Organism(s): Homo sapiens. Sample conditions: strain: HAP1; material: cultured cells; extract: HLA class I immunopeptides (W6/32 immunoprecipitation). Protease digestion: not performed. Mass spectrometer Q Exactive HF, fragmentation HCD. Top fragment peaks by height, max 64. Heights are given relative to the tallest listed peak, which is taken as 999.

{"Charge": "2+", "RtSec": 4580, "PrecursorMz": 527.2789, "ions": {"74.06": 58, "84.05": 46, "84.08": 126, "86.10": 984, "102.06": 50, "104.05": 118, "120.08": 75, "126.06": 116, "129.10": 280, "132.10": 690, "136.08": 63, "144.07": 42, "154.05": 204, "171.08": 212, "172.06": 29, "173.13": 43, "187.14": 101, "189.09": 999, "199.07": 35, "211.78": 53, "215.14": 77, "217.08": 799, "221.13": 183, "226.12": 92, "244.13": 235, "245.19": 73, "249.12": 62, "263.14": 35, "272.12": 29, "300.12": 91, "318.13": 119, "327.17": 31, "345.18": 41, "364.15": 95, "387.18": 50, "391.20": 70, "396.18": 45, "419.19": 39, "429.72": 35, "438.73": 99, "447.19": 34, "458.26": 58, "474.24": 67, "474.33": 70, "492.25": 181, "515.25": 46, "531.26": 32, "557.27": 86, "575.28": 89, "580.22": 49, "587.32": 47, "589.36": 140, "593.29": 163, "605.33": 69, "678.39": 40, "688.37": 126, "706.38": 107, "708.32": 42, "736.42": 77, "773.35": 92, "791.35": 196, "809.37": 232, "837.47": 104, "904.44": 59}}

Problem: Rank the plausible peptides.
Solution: {"SETFDKTIL": 0.99}

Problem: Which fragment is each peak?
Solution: immonium T 74.06, immonium E-H2O 84.05, immonium K-NH3 84.08, immonium L/I 86.10, immonium E 102.06, immonium F 120.08, y1 132.10, internal-TI-CO 187.14, a2 189.09, b2-H2O 199.07, internal-TI 215.14, b2 217.08, internal-TF-CO 221.13, internal-DK 244.13, y2 245.19, internal-TF 249.12, b3-H2O 300.12, b3 318.13, internal-DKT-H2O 327.17, internal-DKT 345.18, internal-TFD 364.15, internal-FDK 391.20, b7-H2O 2+ 396.18, b4-H2O 447.19, internal-DKTI 458.26, y4 474.33, internal-TFDK 492.25, b5 580.22, y5 589.36, b6 708.32, y6 736.42, b7-H2O 791.35, b7 809.37, y7 837.47, b8-H2O 904.44

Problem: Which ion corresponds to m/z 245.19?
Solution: m/z 245.19 corresponds to y2, i.e. the last 2 residues (IL), charge 1+.